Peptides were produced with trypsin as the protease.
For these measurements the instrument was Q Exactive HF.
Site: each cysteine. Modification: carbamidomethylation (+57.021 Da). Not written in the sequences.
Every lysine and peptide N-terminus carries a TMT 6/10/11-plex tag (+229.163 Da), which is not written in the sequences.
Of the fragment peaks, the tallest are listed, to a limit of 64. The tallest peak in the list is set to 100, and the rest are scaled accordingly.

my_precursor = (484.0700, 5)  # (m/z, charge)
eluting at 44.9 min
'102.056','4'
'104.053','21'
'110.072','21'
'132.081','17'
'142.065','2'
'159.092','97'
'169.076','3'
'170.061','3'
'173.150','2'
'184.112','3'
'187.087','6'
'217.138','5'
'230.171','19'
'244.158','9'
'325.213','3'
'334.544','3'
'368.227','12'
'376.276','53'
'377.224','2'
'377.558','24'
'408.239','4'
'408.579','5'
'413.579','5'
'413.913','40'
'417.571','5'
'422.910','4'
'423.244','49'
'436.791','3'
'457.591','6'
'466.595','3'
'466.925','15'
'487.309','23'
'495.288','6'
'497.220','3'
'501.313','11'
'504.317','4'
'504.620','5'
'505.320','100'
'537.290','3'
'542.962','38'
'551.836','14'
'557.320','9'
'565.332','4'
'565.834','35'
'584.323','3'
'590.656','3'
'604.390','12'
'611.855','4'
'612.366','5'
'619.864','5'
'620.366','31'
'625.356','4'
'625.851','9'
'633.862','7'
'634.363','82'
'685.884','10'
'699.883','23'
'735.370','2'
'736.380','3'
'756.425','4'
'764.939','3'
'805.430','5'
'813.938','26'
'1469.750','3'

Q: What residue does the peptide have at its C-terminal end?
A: Lysine [K].

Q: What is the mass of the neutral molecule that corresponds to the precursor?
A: Mass (neutral) 2415.314 Da, computed as (m/z − 1.00728) × 5.

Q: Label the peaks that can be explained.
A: 102.056 immonium E; 104.053 immonium M; 110.072 immonium H; 159.092 immonium W; 230.171 tag ion; 244.158 y2-H2O 2+; 334.544 b4 3+; 376.276 y1; 377.558 b5 3+; 423.244 b6 3+; 436.791 b3 2+; 466.925 b7 3+; 487.309 y2-H2O; 497.220 internal-HMID; 501.313 b4 2+; 504.620 b8 3+; 505.320 y2; 542.962 b9 3+; 557.320 b5-NH3 2+; 565.834 b5 2+; 604.390 y3; 625.356 b6-H2O 2+; 625.851 b6-NH3 2+; 634.363 b6 2+; 699.883 b7 2+; 756.425 b8 2+; 805.430 b9-NH3 2+; 813.938 b9 2+

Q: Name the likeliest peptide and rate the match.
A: {"RKEEEHMIDWVEK": "90%"}

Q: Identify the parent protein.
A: ATP synthase peripheral stalk subunit b, mitochondrial (Atp5pb, Q9CQQ7), residues 209 to 221.